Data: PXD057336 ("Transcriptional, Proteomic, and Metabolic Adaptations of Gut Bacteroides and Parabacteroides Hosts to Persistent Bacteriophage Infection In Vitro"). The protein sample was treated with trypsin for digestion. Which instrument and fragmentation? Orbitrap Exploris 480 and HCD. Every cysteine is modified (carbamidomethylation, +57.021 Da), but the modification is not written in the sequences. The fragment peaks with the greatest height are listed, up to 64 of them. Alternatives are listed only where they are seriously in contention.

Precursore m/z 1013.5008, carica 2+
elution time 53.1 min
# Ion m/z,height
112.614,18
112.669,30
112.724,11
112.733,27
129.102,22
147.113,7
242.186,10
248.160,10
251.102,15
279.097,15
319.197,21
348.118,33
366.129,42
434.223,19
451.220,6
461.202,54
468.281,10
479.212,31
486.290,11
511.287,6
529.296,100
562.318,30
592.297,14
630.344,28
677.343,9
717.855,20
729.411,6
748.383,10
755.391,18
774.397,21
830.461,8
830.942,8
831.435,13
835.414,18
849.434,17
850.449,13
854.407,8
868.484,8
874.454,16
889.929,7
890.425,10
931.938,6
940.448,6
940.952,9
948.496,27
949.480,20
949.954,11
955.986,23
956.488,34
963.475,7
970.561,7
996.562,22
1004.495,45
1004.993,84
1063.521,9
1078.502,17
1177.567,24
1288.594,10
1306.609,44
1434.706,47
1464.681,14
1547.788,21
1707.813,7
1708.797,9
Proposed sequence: DYSIIKENDLSADKDATK
Est. probability: 99%
Could also be: none
PTMs: none
Calculated mass: 2024.9902 Da
Intensity explained: 71%
Cleavages seen: 17 of 17
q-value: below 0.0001
Observed mass: 2024.987 Da
Stretches of unproven order: none
Identified fragments:
mz,ion
129.102,y1-H2O
147.113,y1
242.186,internal IK
248.160,y2
251.102,a2
279.097,b2
319.197,y3
348.118,b3-H2O
366.129,b3
434.223,y4
451.220,a4
461.202,b4-H2O
479.212,b4
562.318,y5
592.297,b5
677.343,y6
717.855,y13^2
748.383,y7
774.397,y14^2
830.942,y15^2
835.414,y8
849.434,b7
854.407,b15^2
874.454,y16^2
889.929,b16^2
890.425,b16^2 13C
931.938,b17-NH3^2
940.448,b17^2
940.952,b17^2 13C
948.496,y9
955.986,y17^2
956.488,y17^2 13C
963.475,b8
1004.495,parent-H2O^2
1004.993,parent-NH3^2
1063.521,y10
1078.502,b9
1177.567,y11
1288.594,y12-H2O
1306.609,y12
1434.706,y13
1464.681,b13
1547.788,y14
1707.813,b15